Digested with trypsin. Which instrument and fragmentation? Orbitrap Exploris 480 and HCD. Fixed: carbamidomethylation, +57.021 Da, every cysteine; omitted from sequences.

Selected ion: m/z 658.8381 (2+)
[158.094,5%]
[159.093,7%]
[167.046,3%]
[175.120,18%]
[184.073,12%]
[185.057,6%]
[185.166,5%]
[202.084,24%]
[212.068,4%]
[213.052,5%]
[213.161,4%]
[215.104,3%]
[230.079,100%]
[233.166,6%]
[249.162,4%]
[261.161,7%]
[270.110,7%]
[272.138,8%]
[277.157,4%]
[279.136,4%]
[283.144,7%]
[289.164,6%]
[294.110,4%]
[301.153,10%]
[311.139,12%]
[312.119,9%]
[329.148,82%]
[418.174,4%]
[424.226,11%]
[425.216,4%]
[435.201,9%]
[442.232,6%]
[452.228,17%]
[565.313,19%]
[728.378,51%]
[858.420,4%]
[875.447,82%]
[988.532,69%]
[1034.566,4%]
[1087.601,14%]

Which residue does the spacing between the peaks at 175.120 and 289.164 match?
The separation is 114.044, consistent with asparagine (N) at residue mass 114.043.

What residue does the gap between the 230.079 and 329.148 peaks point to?
Difference 99.069, in line with valine (V) (residue mass 99.068).

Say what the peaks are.
158.094 [y1-NH3], 175.120 [y1], 185.166 [internal VL-CO], 202.084 [a2], 212.068 [b2-H2O], 213.052 [b2-NH3], 213.161 [internal VL], 215.104 [internal DV], 230.079 [b2], 233.166 [internal LF-CO], 249.162 [internal YI-CO], 261.161 [internal LF], 272.138 [y2-NH3], 277.157 [internal YI], 289.164 [y2], 301.153 [a3], 311.139 [b3-H2O], 312.119 [b3-NH3], 329.148 [b3], 424.226 [b4-H2O], 435.201 [y3-NH3], 442.232 [b4], 452.228 [y3], 565.313 [y4], 728.378 [y5], 858.420 [y6-NH3], 875.447 [y6], 988.532 [y7], 1087.601 [y8]

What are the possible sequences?
- NDVLFYIYNR | near certain, 99%

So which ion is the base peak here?
The identity of the m/z 230.079 peak is b2: the first 2 residues (ND), charge 1+.

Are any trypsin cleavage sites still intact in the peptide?
None were missed.